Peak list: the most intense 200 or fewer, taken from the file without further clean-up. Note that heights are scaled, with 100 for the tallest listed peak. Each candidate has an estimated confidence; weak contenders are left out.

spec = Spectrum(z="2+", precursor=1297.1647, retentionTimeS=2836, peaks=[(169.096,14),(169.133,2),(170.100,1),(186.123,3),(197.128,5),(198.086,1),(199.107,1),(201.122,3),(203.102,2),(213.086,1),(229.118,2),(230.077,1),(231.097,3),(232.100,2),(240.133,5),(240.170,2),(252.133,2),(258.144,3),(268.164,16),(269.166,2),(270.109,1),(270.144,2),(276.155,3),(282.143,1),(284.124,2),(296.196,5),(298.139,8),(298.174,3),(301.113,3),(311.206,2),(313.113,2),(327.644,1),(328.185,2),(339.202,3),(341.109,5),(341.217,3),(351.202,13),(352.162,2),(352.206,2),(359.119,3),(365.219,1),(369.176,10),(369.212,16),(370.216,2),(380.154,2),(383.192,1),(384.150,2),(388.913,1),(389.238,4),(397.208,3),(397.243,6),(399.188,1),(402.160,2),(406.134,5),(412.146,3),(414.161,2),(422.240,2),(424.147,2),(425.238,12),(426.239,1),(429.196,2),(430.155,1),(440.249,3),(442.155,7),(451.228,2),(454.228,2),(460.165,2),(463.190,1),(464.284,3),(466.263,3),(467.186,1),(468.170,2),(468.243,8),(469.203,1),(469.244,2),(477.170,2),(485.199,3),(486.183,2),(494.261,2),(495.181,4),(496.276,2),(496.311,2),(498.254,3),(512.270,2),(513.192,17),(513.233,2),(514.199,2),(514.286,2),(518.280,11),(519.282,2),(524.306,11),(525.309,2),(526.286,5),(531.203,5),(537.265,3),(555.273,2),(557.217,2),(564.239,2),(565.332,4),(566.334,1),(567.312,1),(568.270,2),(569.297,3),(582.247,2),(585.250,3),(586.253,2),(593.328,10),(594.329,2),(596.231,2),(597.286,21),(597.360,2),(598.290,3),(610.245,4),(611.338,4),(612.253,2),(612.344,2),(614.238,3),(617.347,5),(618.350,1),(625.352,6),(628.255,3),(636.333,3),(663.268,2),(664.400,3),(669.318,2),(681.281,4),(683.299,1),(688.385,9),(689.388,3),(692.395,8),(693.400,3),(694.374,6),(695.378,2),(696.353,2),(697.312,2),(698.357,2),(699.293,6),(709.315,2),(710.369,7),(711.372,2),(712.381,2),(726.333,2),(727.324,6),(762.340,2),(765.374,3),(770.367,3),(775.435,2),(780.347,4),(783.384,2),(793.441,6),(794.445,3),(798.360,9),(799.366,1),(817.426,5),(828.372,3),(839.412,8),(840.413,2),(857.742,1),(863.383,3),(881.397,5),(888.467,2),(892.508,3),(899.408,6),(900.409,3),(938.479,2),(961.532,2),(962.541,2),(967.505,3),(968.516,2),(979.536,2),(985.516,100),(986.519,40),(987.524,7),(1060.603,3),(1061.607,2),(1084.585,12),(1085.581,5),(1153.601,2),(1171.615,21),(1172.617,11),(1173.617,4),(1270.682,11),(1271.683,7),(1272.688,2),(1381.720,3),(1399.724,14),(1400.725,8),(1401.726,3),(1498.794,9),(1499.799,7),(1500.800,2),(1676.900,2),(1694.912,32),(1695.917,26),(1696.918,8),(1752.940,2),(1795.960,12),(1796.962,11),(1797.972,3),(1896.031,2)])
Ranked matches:
1. TEGGDAPAVTPVVEVSVPAEAVEIEK: high
Formula: C113H185N27O42 | Calculated mass: 2592.3170 Da | Share of listed intensity explained: 72% | Backbone bonds with an ion: 21 of 25 | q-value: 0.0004 | Taxon: Flavobacterium johnsoniae | Precursor neutral mass: 2592.315 Da | Termini: one end was not made by the enzyme | Residues whose order the peaks leave open: T1-E2, G4-D5, P11-V12, E25-K26
Identified fragments: 169.096 = int(AP), 169.133 = int(PV-28), 170.100 = int(AP) 13C, 197.128 = int(PV), 199.107 = int(TP), 201.122 = int(VT), 203.102 = a2, 213.086 = b2-18, 229.118 = int(VE), 230.077 = int(GGD), 231.097 = b2, 240.133 = int(APA), 258.144 = y2-18, 268.164 = int(PAV), 269.166 = int(PAV) 13C, 270.109 = b3-18, 276.155 = y2, 284.124 = int(DAP), 296.196 = int(PVV), 298.139 = int(PAE), 298.174 = int(VTP), 301.113 = int(GGDA), 328.185 = int(VVE), 339.202 = int(APAV), 359.119 = int(EGGD), 369.176 = int(PAEA), 369.212 = int(PAVT), 370.216 = int(PAVT) 13C, 389.238 = y3, 397.208 = int(VPAE), 397.243 = int(VTPV), 425.238 = int(PVVE), 426.239 = int(PVVE) 13C, 429.196 = int(EAVE), 442.155 = b5-18, 460.165 = b5, 466.263 = int(PAVTP), 468.243 = int(PAEAV), 469.244 = int(PAEAV) 13C, 513.192 = b6-18, 514.199 = b6-18 13C, 518.280 = y4, 519.282 = y4 13C, 524.306 = int(PVVEV), 525.309 = int(PVVEV) 13C, 531.203 = b6, 565.332 = int(PAVTPV), 566.334 = int(PAVTPV) 13C, 597.286 = int(PAEAVE), 598.290 = int(PAEAVE) 13C, 610.245 = b7-18, 611.338 = int(PVVEVS), 612.344 = int(PVVEVS) 13C, 617.347 = y5, 618.350 = y5 13C, 628.255 = b7, 681.281 = b8-18, 688.385 = y6, 689.388 = y6 13C, 699.293 = b8, 770.367 = a9, 780.347 = b9-18, 798.360 = b9, 799.366 = b9 13C, 817.426 = y7, 881.397 = b10-18, 888.467 = y8, 899.408 = b10, 900.409 = b10 13C, 967.505 = y9-18, 968.516 = y9-18 13C, 985.516 = y9, 986.519 = y9 13C, 987.524 = y9 13C2, 1084.585 = y10, 1085.581 = y10 13C, 1153.601 = y23(2+), 1171.615 = y11, 1172.617 = y11 13C, 1173.617 = y11 13C2, 1270.682 = y12, 1271.683 = y12 13C, 1272.688 = y12 13C2, 1381.720 = y13-18, 1399.724 = y13, 1400.725 = y13 13C, 1401.726 = y13 13C2, 1498.794 = y14, 1499.799 = y14 13C, 1500.800 = y14 13C2, 1676.900 = y16-18, 1694.912 = y16, 1695.917 = y16 13C, 1696.918 = y16 13C2, 1795.960 = y17, 1796.962 = y17 13C, 1797.972 = y17 13C2

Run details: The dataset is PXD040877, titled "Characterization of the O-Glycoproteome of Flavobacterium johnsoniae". This one is from Flavobacterium johnsoniae UW101. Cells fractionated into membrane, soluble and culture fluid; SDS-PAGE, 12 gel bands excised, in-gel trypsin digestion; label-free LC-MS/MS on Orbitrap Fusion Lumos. Sample details: strain: UW101; extract: SDS-PAGE gel bands, trypsin digest. The proteins had been digested by trypsin. These spectra were measured on Orbitrap Fusion Lumos.